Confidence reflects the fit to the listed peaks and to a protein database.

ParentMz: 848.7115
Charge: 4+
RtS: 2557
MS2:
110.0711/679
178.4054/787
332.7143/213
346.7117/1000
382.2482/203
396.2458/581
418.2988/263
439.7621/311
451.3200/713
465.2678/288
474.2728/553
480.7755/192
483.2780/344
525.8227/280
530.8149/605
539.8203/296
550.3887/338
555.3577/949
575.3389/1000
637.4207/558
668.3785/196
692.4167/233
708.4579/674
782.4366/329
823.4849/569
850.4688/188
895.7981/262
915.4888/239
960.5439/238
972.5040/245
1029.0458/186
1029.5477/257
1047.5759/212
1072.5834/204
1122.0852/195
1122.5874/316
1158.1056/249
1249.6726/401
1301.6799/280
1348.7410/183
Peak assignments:
y(1)	451.32
y(2)	550.39
y(3)	637.42
y(4)	708.46
y(5)	823.48
y(6)	960.54
y(6)++	480.78
y(7)	1047.58
y(9)	1249.67
y(10)	1348.74
y(13)++	850.47
y(15)++	972.50
y(16)++	1029.05
y(17)++	1122.09
b(1)	418.30
b(2)	555.36
b(3)	692.42
b(3)++	346.71
b(4)++	396.25
b(5)++	439.76
b(6)++	483.28
b(7)++	539.82
b(8)++	575.34
b(9)++	668.38
b(11)++	782.44
b(13)++	915.49
b(6)-H2O++	474.27
b(7)-H2O++	530.81
imm. H	110.07
y(16)++ isotope	1029.55
y(17)++ isotope	1122.59
Ranking:
  [TMTpro]-LHHVSSLAWLDEHTLVTTSHDASVK[TMTpro] (almost certain, 99%)
Mods: a TMTpro tag on the N-terminus and a TMTpro tag on K25 | Elemental formula: C139[13C]14H241N37[15N]4O45 | Mass error: -0.4 ppm | Backbone bonds with an ion: 22 of 24 | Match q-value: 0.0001 | Taxon: Homo sapiens | Neutral mass: 3390.817 Da

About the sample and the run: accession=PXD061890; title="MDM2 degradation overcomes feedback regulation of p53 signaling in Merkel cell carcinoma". organism=Homo sapiens. Protease for the digest: trypsin. Fragmentation by HCD; spectra measured on Orbitrap Fusion Lumos.